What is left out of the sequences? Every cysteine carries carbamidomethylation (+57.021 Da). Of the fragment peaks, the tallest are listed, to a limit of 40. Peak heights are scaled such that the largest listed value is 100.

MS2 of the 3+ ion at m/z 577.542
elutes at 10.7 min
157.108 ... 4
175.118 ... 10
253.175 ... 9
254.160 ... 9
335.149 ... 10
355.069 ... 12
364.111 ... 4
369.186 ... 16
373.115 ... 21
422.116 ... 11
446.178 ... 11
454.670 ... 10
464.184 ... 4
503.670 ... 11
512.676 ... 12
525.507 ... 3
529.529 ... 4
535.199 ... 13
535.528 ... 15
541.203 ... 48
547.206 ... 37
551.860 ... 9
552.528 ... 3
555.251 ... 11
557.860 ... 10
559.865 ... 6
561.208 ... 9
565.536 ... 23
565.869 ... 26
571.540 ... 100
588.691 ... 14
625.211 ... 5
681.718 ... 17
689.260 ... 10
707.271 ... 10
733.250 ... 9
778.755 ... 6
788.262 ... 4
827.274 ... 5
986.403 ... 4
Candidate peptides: no reliable match
Neutral mass: 1729.604 Da

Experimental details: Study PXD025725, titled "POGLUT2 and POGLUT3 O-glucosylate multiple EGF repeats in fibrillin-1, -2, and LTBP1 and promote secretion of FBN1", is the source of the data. The sample was taken from Homo sapiens. For digestion, trypsin was used. The fragmentation method was HCD, and the measurements were made on Q Exactive.